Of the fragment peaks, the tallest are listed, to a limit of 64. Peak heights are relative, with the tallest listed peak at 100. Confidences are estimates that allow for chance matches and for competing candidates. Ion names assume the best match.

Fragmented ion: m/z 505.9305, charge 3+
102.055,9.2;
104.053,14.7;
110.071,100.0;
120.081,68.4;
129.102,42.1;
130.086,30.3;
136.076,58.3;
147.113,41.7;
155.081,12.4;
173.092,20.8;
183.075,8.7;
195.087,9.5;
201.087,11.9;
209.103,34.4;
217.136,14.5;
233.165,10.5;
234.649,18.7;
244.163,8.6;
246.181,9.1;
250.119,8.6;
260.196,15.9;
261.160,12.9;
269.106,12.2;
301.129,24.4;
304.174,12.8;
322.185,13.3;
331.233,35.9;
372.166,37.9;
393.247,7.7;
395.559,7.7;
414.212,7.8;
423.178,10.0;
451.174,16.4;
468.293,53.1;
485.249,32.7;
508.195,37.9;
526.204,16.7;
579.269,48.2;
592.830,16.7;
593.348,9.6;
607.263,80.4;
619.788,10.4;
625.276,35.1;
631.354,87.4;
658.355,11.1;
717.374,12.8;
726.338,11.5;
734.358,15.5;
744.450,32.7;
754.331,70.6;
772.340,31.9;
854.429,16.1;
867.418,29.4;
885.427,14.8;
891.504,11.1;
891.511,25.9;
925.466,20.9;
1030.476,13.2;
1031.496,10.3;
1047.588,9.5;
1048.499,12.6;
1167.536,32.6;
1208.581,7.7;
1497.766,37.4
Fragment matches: a1 = 102.055 | Imm-M = 104.053 | Imm-H = 110.071 | Imm-F = 120.081 | y1-H2O = 129.102 | y1-NH3 = 130.086 | Imm-Y = 136.076 | y1 = 147.113 | a2 = 173.092 | b2-H2O = 183.075 | int. HG = 195.087 | b2 = 201.087 | int. HA = 209.103 | int. FL-CO = 233.165 | y4^2 = 234.649 | y2 = 260.196 | int. FL = 261.160 | int. MH = 269.106 | int. YH = 301.129 | int. HAI = 322.185 | y3 = 331.233 | int. YHA = 372.166 | y10^3 = 395.559 | int. LYH = 414.212 | b4-H2O = 451.174 | y4 = 468.293 | int. LYHA = 485.249 | b5-H2O = 508.195 | b5 = 526.204 | y10^2 = 592.830 | b6-H2O = 607.263 | b11-H2O^2 = 619.788 | b6 = 625.276 | y5 = 631.354 | y11^2 = 658.355 | y6 = 744.450 | b7-H2O = 754.331 | b7 = 772.340 | b8-H2O = 867.418 | b8 = 885.427 | y7 = 891.511 | b9-H2O = 1030.476 | y9 = 1047.588 | b9 = 1048.499 | b10-H2O = 1167.536
Proposed peptide: EAMHGVFLYHAIK
Match confidence: 0.99
Modifications: none
Precursor error: -0.5 ppm
Matched intensity: 82%
Neutral mass: 1514.770 Da
Order taken from the database: E1-A2

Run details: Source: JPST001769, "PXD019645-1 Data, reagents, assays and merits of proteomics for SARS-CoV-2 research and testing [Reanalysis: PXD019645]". Protein digestion was performed with trypsin. Instrument for these spectra: Orbitrap Fusion Lumos.